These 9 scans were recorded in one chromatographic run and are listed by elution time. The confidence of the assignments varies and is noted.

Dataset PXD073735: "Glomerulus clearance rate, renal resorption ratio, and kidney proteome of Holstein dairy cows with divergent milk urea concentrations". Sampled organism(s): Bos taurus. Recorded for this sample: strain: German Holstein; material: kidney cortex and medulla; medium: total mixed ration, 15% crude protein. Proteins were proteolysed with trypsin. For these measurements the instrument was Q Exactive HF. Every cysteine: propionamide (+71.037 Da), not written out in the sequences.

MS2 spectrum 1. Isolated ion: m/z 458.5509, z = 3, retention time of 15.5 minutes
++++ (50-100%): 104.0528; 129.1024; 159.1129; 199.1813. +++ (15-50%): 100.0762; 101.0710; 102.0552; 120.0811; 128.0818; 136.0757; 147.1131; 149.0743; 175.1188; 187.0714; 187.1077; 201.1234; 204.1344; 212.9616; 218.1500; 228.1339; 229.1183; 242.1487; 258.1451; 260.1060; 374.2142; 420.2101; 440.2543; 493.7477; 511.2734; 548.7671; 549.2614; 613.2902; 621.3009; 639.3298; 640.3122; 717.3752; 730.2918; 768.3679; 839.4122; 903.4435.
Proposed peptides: {"MQQFAQ[Deamidated]QHQAR": 0.60, "MQQFAQQ[Deamidated]HQAR": 0.35}
Same sequence; the site is what is uncertain.
Protein: NADH dehydrogenase [ubiquinone] flavoprotein 1, mitochondrial (NDUFV1, P25708)
Protein positions: 450-460
Peak annotations for the first candidate: 175.12 is y_1; 374.21 is y_3; 511.27 is y_4; 639.33 is y_5; 768.37 is y_6; 839.41 is y_7; 420.21 is y_7^2+; 493.75 is y_8^2+; 260.11 is b_2; 549.26 is y_9-17^2+; 613.29 is y_10-17^2+; 101.07 is immonium Q; 104.05 is immonium M; 120.08 is immonium F

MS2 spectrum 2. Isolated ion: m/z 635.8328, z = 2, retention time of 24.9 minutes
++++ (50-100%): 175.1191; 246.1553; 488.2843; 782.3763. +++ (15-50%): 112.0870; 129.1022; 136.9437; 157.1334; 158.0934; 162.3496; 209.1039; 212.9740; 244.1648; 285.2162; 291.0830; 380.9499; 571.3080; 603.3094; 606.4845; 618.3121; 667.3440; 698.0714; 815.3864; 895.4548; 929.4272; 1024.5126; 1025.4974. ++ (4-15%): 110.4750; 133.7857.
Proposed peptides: {"AIRNPDDLEAR with an M+1 precursor": 0.99}
Modifications: none
Molecular formula: C52H88N18O19
Protein: Hydroxyacid-oxoacid transhydrogenase, mitochondrial (ADHFE1, A6QP15)
Protein positions: 296-306
Peak annotations: 175.12 is y_1; 246.16 is y_2; 488.28 is y_4; 603.31 is y_5; 815.39 is y_7; 929.43 is y_8; 667.34 is b_6; 782.38 is b_7; 895.45 is b_8; 1024.51 is b_9; 158.09 is y_1-17; 157.13 is a_2; 112.09 is immonium R-17

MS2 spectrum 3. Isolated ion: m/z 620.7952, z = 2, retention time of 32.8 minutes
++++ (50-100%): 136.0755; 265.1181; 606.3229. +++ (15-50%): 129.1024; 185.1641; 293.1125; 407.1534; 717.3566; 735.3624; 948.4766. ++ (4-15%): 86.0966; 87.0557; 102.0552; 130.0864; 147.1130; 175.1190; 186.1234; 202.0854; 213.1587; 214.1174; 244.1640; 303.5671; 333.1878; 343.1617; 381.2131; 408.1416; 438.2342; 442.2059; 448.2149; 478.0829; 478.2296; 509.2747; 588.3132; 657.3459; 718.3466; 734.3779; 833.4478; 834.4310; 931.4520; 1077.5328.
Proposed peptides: {"YENVQ[Deamidated]PAGSFK": 0.90, "YEN[Deamidated]VQPAGSFK": 0.10}
Same sequence; the site is what is uncertain.
Modifications: deamidation on Q5
Molecular formula: C56H81N13O19
Protein: L-serine deaminase (SDSL, A5PKH5)
Protein positions: 38-48
Peak annotations for the first candidate: 147.11 is y_1; 381.21 is y_3; 438.23 is y_4; 509.27 is y_5; 606.32 is y_6; 735.36 is y_7; 834.43 is y_8; 948.48 is y_9; 1077.53 is y_10; 293.11 is b_2; 407.15 is b_3; 129.10 is y_1-18; 130.09 is y_1-17; 588.31 is y_6-18; 717.36 is y_7-18; 718.35 is y_7-17; 931.45 is y_9-17; 265.12 is a_2; 186.12 is NV-28 internal; 214.12 is NV internal; 343.16 is ENV internal; 87.06 is immonium N; 102.06 is immonium E; 136.08 is immonium Y

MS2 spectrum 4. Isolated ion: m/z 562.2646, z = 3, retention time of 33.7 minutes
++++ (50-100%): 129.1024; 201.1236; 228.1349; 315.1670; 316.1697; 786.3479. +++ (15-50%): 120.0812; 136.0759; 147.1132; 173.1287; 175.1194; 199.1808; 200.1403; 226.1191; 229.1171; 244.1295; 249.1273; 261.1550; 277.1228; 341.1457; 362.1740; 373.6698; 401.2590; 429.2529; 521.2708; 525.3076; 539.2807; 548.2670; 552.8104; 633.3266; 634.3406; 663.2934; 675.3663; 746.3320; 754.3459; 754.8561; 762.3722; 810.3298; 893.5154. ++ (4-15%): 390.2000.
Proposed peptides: {"IDKLM[Dioxidation]IEM[Oxidation]DGTENK": 0.85}
Modifications: dioxidation on M5 and oxidation on M8
Molecular formula: C68H117N17O28S2
Protein: Alpha-enolase (ENO1, Q9XSJ4)
Protein positions: 90-103
Peak annotations: 147.11 is y_1; 261.16 is y_2; 390.20 is y_3; 548.27 is y_5; 663.29 is y_6; 810.33 is y_7; 786.35 is y_13^2+; 229.12 is b_2; 633.33 is b_5; 129.10 is y_1-18; 244.13 is y_2-17; 746.33 is y_7-64; 754.35 is y_13-64^2+; 201.12 is a_2

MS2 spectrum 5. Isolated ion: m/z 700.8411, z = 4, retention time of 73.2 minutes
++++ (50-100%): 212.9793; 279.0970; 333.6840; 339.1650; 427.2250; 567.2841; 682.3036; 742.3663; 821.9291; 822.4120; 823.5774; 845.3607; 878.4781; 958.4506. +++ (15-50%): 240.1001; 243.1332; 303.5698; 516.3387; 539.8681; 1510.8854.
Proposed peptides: {"QQVAPM[Oxidation]DDETGKELVLALYDYQEK with an M+1 precursor": 0.55}
Peak annotations: 567.28 is y_4; 682.30 is y_5; 845.36 is y_6; 958.45 is y_7; 427.23 is b_4; 240.10 is b_2-17; 339.17 is b_3-17

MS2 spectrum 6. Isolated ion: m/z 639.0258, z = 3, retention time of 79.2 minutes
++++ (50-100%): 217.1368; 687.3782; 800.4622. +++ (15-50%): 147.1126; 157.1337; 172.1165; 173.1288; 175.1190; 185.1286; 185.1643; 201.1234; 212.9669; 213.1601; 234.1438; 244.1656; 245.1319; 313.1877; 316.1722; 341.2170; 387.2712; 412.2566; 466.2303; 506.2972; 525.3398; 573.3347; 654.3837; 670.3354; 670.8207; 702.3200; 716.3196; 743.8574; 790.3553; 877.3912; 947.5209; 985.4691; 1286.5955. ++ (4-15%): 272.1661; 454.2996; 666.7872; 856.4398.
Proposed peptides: {"LVQAIIENSFLNGEVIR": 0.99}
Modifications: none
Molecular formula: C86H143N23O26
Protein: 3-hydroxyacyl-CoA dehydrogenase type-2 (HSD17B10, O02691)
Protein positions: 236-252
Peak annotations: 175.12 is y_1; 387.27 is y_3; 573.33 is y_5; 687.38 is y_6; 800.46 is y_7; 213.16 is b_2; 341.22 is b_3; 412.26 is b_4; 525.34 is b_5; 185.16 is a_2; 313.19 is QAI internal

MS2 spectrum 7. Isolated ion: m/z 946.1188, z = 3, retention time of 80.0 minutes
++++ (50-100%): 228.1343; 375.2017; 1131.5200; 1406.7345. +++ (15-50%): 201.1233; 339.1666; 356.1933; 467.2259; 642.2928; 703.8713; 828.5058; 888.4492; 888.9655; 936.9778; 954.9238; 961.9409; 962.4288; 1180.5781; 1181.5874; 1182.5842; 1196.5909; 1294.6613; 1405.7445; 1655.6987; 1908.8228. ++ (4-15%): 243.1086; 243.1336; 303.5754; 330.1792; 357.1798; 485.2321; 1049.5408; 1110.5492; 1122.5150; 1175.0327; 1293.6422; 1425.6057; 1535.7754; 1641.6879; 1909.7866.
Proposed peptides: {"LNFLSPE[Methyl]LPAVSEFSTSETMGHSADR": 0.35}
Peak annotations: 642.29 is y_6; 1425.61 is y_13; 1641.69 is y_15; 1908.82 is y_18; 954.92 is y_18^2+; 1131.52 is y_21^2+; 1175.03 is y_22^2+; 228.13 is b_2; 375.20 is b_3; 1122.52 is y_21-18^2+

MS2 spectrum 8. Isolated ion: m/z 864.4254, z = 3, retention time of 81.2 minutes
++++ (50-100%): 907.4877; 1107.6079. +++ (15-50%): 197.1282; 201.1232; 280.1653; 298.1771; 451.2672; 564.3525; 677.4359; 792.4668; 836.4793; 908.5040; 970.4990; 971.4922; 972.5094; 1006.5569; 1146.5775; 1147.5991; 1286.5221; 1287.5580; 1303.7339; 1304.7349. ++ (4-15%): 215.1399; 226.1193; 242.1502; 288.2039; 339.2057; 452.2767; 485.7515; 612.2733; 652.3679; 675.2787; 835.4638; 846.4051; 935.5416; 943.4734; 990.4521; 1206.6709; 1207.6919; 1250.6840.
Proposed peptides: {"YSLTM[Oxidation]WQSASDPVTVDDLLYIR with an M+2 precursor": 0.98}
Modifications: oxidation on M5
Molecular formula: C116H177N27O38S
Protein: Protein FAM151A (FAM151A, F1N3E9)
Protein positions: 269-290
Peak annotations: 288.20 is y_2; 451.27 is y_3; 564.35 is y_4; 677.44 is y_5; 792.47 is y_6; 907.49 is y_7; 1006.56 is y_8; 1107.61 is y_9; 1206.67 is y_10; 1303.73 is y_11; 652.37 is y_11^2+; 612.27 is b_5; 1286.52 is b_11; 197.13 is PV internal; 201.12 is SL internal; 215.14 is LT internal; 280.17 is PVT-18 internal; 298.18 is PVT internal; 1304.73 is y_11 isotope

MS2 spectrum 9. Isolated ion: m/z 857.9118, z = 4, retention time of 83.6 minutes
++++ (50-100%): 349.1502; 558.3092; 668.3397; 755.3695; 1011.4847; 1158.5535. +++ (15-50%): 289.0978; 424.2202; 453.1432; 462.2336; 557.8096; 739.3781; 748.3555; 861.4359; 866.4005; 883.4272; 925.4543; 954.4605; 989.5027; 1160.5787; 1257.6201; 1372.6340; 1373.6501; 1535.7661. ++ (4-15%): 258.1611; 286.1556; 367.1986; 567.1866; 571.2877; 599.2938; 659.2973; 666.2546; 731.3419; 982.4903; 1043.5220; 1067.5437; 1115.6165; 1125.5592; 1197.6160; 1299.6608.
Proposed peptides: {"ANYLSQALQAGTVWVNCYDVFGAQSPFGGYK with an M+3 precursor": 0.75, "ANYLSQALQAGTVWVN[Deamidated]CYDVFGAQSPFGGYK with an M+2 precursor": 0.25}
Deamidation and a 13C precursor both add about 1 Da.
Protein: Aldehyde dehydrogenase, mitochondrial (ALDH2, P20000)
Protein positions: 459-489
Peak annotations for the first candidate: 367.20 is y_3; 424.22 is y_4; 571.29 is y_5; 668.34 is y_6; 755.37 is y_7; 883.43 is y_8; 954.46 is y_9; 1011.48 is y_10; 1158.55 is y_11; 1257.62 is y_12; 1372.63 is y_13; 349.15 is b_3; 462.23 is b_4; 748.36 is b_7; 861.44 is b_8; 989.50 is b_9; 866.40 is y_8-17; 731.34 is b_7-17; 1043.52 is b_10-17; 1299.66 is b_13-18; 258.16 is VW-28 internal; 286.16 is VW internal; 289.10 is NC internal; 453.14 is CYD internal; 567.19 is NCYD internal